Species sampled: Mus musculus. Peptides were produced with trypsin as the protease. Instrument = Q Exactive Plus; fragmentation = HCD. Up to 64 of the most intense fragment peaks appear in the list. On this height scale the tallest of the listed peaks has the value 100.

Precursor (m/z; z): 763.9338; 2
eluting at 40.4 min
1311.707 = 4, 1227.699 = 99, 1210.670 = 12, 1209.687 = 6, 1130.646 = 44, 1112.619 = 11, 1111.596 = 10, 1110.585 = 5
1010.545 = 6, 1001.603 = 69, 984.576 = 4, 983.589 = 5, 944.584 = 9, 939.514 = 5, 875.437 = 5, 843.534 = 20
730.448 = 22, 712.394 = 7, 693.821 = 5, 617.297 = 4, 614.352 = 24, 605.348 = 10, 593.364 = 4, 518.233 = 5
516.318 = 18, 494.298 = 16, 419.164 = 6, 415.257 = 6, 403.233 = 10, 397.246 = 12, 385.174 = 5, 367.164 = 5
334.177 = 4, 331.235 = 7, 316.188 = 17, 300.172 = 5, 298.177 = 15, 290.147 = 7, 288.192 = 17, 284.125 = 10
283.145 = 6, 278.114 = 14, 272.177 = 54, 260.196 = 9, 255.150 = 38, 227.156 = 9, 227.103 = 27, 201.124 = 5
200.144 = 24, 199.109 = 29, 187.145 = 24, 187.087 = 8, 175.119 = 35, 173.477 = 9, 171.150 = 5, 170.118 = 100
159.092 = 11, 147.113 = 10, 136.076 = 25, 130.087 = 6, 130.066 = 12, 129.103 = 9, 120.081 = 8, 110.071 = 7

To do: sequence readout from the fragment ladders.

The precursor ion (m/z 763.9338, charge 2+) has a neutral mass of 1525.853 Da.

Here is the y series, read from the C-terminus and starting from water plus a proton (19.018):
y1 175.119: +156.101 = R
y2 290.147: +115.028 = D
y3 403.233: +113.086 = L/I
y4 516.318: +113.085 = L/I
y? 730.448: +214.130 = tentatively L/I + T, order unknown
y? 843.534: +113.086 = L/I
y? 944.584: +101.050 = T
y? 1001.603: +57.019 = G
y? 1130.646: +129.043 = E
y? 1227.699: +97.053 = P
Going from the last y ion to the whole peptide (MH+): 299.16 = tentatively L/I + W, order unknown

Result: [299.16]PEGTL[214.130]LLDR, incomplete where a mass is shown. Each L may be isoleucine.

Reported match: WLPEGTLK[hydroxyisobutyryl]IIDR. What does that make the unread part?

299.16: WL, 299.163 by calculation
214.130: K[hydroxyisobutyryl], 214.132 by calculation
Peptide mass: 1525.850 Da (calculated).

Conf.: 90%
Assignments:
mz,ion
159.09,imm(W)
175.12,y1
199.11,internal PE-CO
227.10,internal PE
272.18,a2
284.13,internal PEG
290.15,y2
300.17,b2
385.17,internal PEGT
403.23,y3
516.32,y4
605.35,y10-H2O^2+
614.35,y10^2+
712.39,internal PEGTLK[hydroxyisobutyryl]
730.45,y5
843.53,y6
944.58,y7
983.59,y8-H2O
984.58,y8-NH3
1001.60,y8
1130.65,y9
1209.69,y10-H2O
1210.67,y10-NH3
1227.70,y10